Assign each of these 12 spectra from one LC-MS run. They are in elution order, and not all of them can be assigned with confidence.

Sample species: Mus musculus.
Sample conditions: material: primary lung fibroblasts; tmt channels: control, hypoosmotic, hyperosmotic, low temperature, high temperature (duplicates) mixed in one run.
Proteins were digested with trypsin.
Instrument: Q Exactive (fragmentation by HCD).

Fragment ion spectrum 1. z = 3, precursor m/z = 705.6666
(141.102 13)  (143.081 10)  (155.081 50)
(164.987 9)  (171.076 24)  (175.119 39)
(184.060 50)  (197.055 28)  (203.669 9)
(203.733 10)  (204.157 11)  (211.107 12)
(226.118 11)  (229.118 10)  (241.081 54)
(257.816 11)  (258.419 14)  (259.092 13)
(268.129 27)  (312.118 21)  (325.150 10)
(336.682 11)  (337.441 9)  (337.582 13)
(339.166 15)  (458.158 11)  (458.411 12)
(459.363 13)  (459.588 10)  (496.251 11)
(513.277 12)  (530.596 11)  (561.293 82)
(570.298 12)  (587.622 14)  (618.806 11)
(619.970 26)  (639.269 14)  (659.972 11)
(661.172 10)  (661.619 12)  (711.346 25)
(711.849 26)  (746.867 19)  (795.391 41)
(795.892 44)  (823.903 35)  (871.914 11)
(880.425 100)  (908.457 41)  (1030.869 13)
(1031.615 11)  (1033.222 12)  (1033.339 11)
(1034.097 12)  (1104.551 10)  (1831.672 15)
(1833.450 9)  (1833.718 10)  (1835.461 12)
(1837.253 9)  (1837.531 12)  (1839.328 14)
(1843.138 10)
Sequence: no peptide assigned

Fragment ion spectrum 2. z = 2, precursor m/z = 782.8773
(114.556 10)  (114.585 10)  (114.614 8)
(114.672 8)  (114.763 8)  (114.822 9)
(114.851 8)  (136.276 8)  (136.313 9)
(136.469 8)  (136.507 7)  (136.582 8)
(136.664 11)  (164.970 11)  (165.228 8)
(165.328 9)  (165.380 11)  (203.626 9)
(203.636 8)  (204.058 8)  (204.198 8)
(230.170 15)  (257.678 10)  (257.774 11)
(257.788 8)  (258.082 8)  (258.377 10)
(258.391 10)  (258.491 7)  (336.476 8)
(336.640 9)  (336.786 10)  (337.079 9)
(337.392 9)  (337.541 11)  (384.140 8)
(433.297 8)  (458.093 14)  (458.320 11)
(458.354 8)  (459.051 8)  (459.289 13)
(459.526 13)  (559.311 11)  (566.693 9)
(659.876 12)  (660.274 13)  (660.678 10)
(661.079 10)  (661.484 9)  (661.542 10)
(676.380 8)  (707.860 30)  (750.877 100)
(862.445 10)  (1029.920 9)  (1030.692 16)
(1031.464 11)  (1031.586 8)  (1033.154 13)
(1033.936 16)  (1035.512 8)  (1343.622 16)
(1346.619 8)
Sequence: (+42.01)-M(+15.99)EEVRGENEGK(+229.16)
Chance of being right: 50%
Other candidates: another sequence or form [50%]
Peak annotations: prec-CH4SO 2+ (750.877), tag ion (230.170), y8 2+ (559.311), y6 (862.445), b3-CH4SO (384.140), y4 (676.380), y2 (433.297)

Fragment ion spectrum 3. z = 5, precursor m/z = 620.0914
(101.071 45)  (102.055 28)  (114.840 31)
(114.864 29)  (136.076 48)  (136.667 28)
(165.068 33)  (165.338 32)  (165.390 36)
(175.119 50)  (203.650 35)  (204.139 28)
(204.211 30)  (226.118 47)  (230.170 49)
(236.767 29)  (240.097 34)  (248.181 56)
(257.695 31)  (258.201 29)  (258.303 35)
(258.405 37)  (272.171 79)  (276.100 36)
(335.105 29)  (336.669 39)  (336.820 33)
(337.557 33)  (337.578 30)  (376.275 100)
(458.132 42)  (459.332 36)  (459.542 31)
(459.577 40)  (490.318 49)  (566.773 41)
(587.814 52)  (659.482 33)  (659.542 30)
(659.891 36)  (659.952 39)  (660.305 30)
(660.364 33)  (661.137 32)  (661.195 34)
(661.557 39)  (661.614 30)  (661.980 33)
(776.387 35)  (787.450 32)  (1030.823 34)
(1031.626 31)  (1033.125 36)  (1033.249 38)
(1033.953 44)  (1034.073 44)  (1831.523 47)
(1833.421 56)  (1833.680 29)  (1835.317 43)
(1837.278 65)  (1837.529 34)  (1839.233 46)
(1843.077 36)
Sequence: unidentified

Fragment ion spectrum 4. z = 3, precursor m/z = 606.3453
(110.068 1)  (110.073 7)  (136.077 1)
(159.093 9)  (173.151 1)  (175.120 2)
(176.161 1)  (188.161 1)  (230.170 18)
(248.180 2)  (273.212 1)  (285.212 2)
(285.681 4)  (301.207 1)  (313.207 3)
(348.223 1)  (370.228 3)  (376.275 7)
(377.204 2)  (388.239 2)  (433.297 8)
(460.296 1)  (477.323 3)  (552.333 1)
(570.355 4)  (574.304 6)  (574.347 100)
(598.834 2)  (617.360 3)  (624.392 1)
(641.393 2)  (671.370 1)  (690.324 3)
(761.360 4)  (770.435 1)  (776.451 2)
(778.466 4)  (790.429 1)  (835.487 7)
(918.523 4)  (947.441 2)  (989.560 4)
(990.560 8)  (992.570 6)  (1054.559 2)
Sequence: no confident match

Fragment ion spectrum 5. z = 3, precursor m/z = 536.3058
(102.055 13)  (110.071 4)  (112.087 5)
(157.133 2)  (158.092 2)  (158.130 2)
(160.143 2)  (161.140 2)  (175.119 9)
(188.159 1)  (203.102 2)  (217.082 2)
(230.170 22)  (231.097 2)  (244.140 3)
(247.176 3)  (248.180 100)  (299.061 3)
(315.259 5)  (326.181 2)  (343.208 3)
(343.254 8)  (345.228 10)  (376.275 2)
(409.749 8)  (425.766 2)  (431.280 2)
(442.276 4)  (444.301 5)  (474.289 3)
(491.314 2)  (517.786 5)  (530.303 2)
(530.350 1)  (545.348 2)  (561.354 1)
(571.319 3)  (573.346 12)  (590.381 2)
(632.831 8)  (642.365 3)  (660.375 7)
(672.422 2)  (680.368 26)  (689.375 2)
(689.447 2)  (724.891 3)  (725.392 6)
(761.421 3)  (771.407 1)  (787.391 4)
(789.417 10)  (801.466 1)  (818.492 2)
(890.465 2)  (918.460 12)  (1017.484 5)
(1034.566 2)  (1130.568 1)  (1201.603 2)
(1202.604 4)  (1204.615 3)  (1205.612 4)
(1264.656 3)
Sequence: (+229.16)-LTDTEASRQK(+229.16)
Chance of being right: 45%
Other candidates: another sequence or form [55%]
Peak annotations: tag ion (230.170), E immonium (102.055), b5 (789.417), b1 (343.254), y9 2+ (632.831), b4 (660.375), a1 (315.259), b2 (444.301), R-NH3 immonium (112.087), y9 (1264.656), b4-H2O (642.365), a5 (761.421), y1 (376.275), prec-H2O 3+ (530.303), b5-H2O (771.407)

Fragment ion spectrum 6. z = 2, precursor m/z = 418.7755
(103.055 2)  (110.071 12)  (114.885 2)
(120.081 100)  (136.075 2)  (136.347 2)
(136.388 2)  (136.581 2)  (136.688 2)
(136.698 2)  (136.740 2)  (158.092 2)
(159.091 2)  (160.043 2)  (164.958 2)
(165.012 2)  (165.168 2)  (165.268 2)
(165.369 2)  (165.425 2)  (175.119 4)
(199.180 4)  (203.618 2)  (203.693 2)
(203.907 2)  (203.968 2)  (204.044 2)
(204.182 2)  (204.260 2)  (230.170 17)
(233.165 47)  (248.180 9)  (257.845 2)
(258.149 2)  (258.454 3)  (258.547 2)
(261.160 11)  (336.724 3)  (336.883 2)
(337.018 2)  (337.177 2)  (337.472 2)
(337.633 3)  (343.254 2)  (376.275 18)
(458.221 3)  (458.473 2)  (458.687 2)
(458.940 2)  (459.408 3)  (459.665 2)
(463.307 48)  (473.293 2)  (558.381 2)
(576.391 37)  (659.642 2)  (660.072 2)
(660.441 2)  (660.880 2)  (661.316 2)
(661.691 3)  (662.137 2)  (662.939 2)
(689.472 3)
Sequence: none found

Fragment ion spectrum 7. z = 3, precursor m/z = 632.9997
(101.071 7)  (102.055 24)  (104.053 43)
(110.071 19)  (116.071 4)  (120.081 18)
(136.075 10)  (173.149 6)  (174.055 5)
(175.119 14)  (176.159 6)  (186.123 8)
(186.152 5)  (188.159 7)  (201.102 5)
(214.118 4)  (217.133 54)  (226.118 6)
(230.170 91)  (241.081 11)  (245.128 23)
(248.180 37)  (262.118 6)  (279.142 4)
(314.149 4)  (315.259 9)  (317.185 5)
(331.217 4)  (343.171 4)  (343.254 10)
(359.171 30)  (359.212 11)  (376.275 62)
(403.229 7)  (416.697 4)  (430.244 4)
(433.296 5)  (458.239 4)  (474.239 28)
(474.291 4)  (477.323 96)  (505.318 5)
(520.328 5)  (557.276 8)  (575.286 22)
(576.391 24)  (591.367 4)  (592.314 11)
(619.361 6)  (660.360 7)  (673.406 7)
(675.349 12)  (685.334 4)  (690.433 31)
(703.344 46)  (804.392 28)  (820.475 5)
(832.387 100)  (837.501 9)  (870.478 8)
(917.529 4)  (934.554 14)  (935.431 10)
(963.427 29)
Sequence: (+229.16)-EDTQEMPFNVTK(+229.16)
Chance of being right: 99%
Peak annotations: b5 (832.387), y2 (477.323), tag ion (230.170), y1 (376.275), PF-CO internal (217.133), b4 (703.344), M immonium (104.053), y4 (690.433), PFN internal (359.171), b6 (963.427), b2 (474.239), a5 (804.392), y3 (576.391), E immonium (102.055), PF internal (245.128), b3 (575.286), F immonium (120.081), y6 (934.554), a4 (675.349), b1 (359.212), a6 (935.431), y5 (837.501), NV-CO internal (186.123), b3-H2O (557.276), Q immonium (101.071), y4-NH3 (673.406), FN internal (262.118), y5-NH3 (820.475), a1 (331.217), b4-H2O (685.334), NV internal (214.118), y6-NH3 (917.529), PFNV internal (458.239)

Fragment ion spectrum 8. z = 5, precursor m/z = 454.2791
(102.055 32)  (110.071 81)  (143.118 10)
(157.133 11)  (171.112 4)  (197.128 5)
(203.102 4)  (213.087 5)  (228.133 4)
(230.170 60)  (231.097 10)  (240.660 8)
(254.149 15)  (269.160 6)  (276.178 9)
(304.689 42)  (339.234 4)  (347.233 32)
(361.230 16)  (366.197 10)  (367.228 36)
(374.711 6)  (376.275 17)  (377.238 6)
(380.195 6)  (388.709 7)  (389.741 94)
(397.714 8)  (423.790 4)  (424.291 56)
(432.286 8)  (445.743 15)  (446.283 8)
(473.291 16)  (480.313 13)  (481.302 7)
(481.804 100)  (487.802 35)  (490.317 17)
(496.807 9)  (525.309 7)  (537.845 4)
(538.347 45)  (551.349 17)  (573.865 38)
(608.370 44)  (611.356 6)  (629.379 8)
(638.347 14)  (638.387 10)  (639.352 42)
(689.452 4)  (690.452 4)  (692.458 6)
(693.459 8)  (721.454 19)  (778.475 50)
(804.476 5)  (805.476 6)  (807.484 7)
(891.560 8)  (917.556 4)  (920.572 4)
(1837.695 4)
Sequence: (+229.16)-HLAGLGLTEAIDK(+229.16)NK(+229.16)
Chance of being right: 99%
Peak annotations: y4 2+ (481.804), b6 2+ (389.741), H immonium (110.071), tag ion (230.170), y3 2+ (424.291), b6 (778.475), y5 2+ (538.347), b4 (608.370), b4 2+ (304.689), y6 2+ (573.865), b1 (367.228), b8-H2O 2+ (487.802), E immonium (102.055), b5 (721.454), y1 (376.275), b3 (551.349), y2 (490.317), b5 2+ (361.230), y2-NH3 (473.291), b2 (480.313), GL-CO internal (143.118), TE internal (231.097), y7 2+ (638.387), b8 2+ (496.807), b3 2+ (276.178), y7-H2O 2+ (629.379), b7 (891.560), b7 2+ (446.283), b2 2+ (240.660), a5 (693.459), TE-H2O internal (213.087), TE-CO internal (203.102), GLG internal (228.133), a1 (339.234), GL internal (171.112)

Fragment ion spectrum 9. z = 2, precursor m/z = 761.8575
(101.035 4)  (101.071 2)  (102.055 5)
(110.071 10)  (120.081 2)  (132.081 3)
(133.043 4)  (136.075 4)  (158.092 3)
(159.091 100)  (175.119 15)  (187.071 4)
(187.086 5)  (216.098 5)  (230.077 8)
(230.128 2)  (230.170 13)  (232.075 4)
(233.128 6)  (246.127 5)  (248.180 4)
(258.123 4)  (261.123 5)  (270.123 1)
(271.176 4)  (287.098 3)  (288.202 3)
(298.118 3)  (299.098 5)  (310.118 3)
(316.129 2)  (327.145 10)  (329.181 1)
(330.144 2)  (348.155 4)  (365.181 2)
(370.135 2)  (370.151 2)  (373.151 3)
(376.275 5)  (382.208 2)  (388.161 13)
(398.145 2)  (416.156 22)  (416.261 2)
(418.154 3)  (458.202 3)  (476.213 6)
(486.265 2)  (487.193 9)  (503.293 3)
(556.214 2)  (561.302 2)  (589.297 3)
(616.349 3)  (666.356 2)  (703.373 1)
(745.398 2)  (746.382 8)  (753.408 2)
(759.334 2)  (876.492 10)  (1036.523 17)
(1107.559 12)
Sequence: not identified

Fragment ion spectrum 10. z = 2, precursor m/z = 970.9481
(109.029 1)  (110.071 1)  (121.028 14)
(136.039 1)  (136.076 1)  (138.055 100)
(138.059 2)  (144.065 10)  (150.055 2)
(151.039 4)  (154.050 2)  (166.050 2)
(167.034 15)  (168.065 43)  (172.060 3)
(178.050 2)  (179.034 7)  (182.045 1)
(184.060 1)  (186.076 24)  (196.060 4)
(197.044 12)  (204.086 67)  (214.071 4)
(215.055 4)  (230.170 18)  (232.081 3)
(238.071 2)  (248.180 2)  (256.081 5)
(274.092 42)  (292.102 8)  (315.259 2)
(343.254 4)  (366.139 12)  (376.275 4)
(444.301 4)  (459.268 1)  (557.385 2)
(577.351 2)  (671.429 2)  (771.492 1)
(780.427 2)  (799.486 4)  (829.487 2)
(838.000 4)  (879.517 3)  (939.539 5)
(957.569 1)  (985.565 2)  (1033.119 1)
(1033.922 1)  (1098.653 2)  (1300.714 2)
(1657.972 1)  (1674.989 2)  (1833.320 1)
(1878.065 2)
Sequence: no peptide assigned

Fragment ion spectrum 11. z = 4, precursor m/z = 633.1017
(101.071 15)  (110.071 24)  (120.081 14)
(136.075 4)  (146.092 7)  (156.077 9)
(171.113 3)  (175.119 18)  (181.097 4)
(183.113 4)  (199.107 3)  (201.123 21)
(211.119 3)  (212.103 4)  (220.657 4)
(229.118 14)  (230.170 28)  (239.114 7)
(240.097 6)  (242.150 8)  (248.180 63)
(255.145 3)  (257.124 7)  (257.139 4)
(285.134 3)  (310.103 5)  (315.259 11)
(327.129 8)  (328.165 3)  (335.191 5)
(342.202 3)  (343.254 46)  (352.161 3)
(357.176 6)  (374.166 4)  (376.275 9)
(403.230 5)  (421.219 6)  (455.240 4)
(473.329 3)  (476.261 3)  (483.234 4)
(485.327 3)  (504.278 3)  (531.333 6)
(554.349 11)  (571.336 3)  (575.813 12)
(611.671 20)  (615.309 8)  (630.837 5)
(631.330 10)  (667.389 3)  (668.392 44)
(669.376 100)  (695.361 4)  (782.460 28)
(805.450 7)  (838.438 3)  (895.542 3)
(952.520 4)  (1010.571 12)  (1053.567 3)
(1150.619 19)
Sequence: no reliable match

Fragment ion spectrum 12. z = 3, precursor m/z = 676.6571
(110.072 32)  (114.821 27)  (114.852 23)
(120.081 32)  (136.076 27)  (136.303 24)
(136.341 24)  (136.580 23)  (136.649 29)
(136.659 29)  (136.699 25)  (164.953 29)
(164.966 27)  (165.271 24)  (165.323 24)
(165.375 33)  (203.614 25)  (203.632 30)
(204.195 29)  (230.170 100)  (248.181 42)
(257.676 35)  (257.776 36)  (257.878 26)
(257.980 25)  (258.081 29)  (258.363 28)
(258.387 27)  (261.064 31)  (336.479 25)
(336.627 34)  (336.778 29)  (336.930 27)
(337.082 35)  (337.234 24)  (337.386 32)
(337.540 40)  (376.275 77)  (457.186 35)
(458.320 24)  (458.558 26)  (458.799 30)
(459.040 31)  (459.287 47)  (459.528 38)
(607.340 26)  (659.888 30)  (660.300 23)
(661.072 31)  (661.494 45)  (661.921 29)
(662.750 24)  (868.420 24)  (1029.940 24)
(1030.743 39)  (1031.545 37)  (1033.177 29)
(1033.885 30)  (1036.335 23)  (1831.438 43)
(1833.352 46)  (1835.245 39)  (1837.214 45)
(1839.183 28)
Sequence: no confident match